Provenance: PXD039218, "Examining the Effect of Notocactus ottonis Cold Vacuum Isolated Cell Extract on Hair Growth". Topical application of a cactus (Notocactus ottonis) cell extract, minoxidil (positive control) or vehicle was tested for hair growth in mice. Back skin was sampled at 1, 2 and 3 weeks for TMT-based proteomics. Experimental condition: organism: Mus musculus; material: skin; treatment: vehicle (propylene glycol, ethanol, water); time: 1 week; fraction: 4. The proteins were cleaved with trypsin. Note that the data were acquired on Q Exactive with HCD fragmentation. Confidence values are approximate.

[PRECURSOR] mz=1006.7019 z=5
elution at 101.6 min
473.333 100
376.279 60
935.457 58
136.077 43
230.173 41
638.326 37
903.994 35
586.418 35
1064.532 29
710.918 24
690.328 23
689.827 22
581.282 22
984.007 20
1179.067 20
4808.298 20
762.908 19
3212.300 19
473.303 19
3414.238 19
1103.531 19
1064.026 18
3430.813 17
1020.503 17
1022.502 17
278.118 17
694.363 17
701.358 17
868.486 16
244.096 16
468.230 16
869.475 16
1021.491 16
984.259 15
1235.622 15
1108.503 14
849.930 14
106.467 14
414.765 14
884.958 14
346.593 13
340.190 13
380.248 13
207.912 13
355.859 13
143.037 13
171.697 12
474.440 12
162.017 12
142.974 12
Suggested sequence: RHPYFYAPELLYYAEQYNEILTQC[Carbamidomethyl]C[Carbamidomethyl]AEADK[TMT6plex]ESC[Carbamidomethyl]LTPK[TMT6plex]
Posterior probability: 0.90
Modifications: carbamidomethylation on C24, carbamidomethylation on C25, a TMT 6/10/11-plex tag on K30, carbamidomethylation on C33 and a TMT 6/10/11-plex tag on K37
Mass error: +11.0 ppm
Backbone bonds with an ion: 12 of 36
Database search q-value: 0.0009
Protein: Albumin (Alb, P07724)
Residues: 169-205
Order taken from the database: R1-F5, Y6-A7, P8-E9, Y12-Q16, Y17-Q23, E27-D29, K30-T35
Annotated peaks: 473.333 (y2) | 376.279 (y1) | 935.457 (b7) | 136.077 (imm Y) | 230.173 (tag ion) | 903.994 (y12²⁺) | 1064.532 (y14²⁺+i) | 710.918 (y8²⁺) | 581.282 (b9²⁺) | 984.007 (y13²⁺) | 1064.026 (y14²⁺) | 278.118 (int YN) | 694.363 (b11²⁺) | 701.358 (b5) | 868.486 (y11²⁺) | 244.096 (int NE) | 468.230 (b7²⁺) | 1021.491 (b16²⁺) | 340.190 (int PEL)